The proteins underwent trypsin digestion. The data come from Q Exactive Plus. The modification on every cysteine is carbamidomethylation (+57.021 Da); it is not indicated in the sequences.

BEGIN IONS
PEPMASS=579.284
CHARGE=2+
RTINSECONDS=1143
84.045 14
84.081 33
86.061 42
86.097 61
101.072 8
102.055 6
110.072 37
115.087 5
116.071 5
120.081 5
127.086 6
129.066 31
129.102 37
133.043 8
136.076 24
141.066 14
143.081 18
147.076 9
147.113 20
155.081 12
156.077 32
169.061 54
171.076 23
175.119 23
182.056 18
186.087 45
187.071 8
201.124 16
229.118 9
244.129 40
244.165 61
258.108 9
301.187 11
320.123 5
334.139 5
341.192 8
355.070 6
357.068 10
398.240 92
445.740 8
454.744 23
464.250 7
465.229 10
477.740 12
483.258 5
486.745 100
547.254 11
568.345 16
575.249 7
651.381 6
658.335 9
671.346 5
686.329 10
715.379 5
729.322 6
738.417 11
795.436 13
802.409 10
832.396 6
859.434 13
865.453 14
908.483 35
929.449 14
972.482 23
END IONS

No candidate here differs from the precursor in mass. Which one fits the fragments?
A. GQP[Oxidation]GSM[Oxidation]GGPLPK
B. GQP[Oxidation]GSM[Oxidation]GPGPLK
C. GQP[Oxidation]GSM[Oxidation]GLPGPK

It's C: GQP[Oxidation]GSM[Oxidation]GLPGPK. Matched ions (b and y): 9 for A, 8 for B and 11 for C.

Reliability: 90%
What each peak is: 84.045 imm Q-NH3, 84.081 imm K-NH3, 86.097 imm L/I, 101.072 imm Q, 127.086 int. PG-CO, 129.102 y1-H2O, 143.081 int. P[Oxidation]G-CO, 147.113 y1, 155.081 int. PG, 169.061 b2-NH3, 171.076 int. P[Oxidation]G, 186.087 b2, 244.165 y2, 258.108 int. P[Oxidation]GS, 301.187 y3, 398.240 y4, 454.744 y10-CH4SO²⁺, 477.740 y10-H2O²⁺, 486.745 y10²⁺, 568.345 y6, 575.249 int. P[Oxidation]GSM[Oxidation]GL, 651.381 y7-CH4SO, 715.379 y7, 738.417 y8-CH4SO, 795.436 y9-CH4SO, 802.409 y8, 859.434 y9, 908.483 y10-CH4SO, 972.482 y10